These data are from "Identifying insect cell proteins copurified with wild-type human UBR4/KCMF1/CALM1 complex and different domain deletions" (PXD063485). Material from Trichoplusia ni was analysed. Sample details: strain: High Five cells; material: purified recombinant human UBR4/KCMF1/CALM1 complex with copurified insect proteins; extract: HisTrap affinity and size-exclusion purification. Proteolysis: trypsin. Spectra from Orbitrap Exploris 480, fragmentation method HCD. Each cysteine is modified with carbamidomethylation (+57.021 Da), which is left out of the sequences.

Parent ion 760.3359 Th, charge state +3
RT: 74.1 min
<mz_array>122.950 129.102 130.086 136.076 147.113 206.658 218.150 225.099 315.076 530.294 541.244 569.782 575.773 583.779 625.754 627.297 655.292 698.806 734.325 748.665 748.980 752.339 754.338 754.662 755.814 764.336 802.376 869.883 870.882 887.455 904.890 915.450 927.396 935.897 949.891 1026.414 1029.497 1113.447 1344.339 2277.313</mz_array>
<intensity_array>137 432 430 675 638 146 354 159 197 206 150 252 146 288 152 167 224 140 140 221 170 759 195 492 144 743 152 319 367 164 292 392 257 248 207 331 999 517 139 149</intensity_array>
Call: CGN[Ammonia-loss]LARFINHSCNPNCYAK
Est. probability: 70%
Other possibilities: none
Precursor neutral mass: 2277.986 Da
Ion assignments: y1-H2O at 129.10; y1-NH3 at 130.09; immonium Y at 136.08; y1 at 147.11; y2 at 218.15; HS internal at 225.10; b3 at 315.08; y4 at 541.24; b10++ at 583.78; y10++ at 625.75; b11++ at 627.30; b6 at 655.29; b12-NH3++ at 698.81; y6 at 752.34; parent-H2O+++ at 754.34; parent-NH3+++ at 754.66; b13-NH3++ at 755.81; b13++ at 764.34; b7 at 802.38; b15++ at 869.88; a8 at 887.46; b8 at 915.45; b16++ at 949.89; y8 at 1026.41; b9 at 1029.50; y9 at 1113.45